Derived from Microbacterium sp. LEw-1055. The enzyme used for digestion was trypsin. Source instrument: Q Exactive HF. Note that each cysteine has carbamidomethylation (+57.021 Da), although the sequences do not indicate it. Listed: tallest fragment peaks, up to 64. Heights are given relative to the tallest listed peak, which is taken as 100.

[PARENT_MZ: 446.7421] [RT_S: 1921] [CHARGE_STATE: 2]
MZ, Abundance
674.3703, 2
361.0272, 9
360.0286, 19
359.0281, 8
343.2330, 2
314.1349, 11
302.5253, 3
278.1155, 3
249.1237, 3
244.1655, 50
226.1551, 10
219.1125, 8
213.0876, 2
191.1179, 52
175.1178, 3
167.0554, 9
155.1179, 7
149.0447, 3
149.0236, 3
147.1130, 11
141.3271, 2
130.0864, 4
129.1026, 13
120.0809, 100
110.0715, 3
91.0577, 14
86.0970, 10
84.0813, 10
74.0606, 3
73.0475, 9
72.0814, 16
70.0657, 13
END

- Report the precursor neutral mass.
  Multiplying (m/z − 1.00728) by 2 gives a neutral mass of 891.470 Da.

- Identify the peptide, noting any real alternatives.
  AFETTVPK
Confidence: 98%

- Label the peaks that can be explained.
  147.11 y1 +K | 244.17 y2 +P | 343.23 y3 +V | 674.37 y6 +ETT | 219.11 b2 +AF | 129.10 y1-18 | 130.09 y1-17 | 226.16 y2-18 | 191.12 a2 | 70.07 imm. P | 72.08 imm. V | 74.06 imm. T | 84.08 imm. K-17 | 120.08 imm. F

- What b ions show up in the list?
  b2.

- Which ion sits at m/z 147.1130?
  The ion y1 accounts for m/z 147.1130: the last residue (K), charge 1+.

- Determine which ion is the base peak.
  The m/z 120.0809 peak is imm. F, meaning the immonium ion of phenylalanine.

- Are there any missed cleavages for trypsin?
  There are none.